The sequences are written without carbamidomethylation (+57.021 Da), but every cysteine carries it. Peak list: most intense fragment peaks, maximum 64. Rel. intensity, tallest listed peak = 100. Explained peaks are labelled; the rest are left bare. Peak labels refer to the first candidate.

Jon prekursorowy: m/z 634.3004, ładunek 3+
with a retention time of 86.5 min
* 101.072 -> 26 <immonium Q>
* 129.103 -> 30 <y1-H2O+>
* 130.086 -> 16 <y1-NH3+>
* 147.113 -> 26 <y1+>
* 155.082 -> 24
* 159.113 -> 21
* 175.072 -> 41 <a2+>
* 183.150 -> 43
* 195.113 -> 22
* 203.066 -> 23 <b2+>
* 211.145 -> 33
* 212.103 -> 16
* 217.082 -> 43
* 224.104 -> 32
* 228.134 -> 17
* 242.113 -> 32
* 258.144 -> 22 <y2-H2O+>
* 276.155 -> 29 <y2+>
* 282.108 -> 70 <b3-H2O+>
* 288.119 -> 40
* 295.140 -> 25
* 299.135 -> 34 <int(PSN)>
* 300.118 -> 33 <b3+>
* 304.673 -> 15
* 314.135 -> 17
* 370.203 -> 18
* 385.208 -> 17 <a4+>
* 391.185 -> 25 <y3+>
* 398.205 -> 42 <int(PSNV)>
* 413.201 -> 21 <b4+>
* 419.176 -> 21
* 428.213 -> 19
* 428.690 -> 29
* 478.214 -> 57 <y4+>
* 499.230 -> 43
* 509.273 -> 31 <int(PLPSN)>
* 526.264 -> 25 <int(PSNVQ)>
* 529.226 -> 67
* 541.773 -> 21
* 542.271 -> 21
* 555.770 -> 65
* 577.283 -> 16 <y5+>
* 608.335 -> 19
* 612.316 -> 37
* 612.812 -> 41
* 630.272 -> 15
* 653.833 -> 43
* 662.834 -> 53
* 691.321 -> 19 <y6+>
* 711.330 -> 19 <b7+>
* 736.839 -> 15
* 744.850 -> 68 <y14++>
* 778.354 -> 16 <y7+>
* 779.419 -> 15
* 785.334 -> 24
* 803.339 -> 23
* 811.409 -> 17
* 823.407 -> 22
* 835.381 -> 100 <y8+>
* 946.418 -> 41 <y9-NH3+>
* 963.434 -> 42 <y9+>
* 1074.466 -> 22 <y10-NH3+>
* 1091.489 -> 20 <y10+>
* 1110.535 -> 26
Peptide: DSPLPSNVQQGSNVSDEK 99%
Modified residues: none | Error: -0.9 ppm | Share of listed intensity explained: 47% | Protein match: TBC1 domain family member 8B (TBC1D8B, Q0IIM8) | Residues: 717-734 | Measured neutral mass: 1899.879 Da | Residues the ladder does not order: D1-S2, P5-N7

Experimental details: The specimen is from Homo sapiens. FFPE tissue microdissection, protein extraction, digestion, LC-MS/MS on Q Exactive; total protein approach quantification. The sample: material: colorectal tissue, microdissected cells (FFPE); clinical group: adenoma. The sample was digested using trypsin. Ion dissociation was performed by HCD.